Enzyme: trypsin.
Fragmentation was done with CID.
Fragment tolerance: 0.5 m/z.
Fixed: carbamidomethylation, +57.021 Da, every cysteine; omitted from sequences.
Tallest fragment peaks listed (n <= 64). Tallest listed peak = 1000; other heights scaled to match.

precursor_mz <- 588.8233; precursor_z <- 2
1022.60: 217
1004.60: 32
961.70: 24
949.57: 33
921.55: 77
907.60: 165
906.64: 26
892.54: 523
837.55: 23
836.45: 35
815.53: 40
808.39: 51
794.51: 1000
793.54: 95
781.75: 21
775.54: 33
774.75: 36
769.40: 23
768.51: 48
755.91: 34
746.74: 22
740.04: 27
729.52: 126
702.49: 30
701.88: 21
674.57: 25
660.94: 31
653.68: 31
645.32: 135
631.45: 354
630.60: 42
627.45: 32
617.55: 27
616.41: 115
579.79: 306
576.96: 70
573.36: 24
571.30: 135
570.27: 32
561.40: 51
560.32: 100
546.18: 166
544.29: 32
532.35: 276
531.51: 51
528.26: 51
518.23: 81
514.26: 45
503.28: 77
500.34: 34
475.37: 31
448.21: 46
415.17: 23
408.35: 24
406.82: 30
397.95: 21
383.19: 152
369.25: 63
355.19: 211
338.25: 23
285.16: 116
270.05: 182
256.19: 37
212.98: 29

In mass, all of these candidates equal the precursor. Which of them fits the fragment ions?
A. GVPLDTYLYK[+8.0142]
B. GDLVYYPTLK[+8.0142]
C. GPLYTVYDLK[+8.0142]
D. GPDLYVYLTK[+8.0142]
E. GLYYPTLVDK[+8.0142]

Candidate D, GPDLYVYLTK[+8.0142]. How many b and y ions match? 3 for A, 6 for B, 9 for C, 15 for D and 7 for E.

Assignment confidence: confident, 99%
Matched peaks: 256.19: y2, 369.25: y3, 532.35: y4, 631.45: y5, 794.51: y6, 907.60: y7, 560.32: y9^2, 270.05: b3, 383.19: b4, 546.18: b5, 645.32: b6, 808.39: b7, 921.55: b8, 514.26: y4-H2O, 528.26: b5-H2O, 355.19: a4, 1022.60: y8 or b9, 579.79: precursor-H2O^2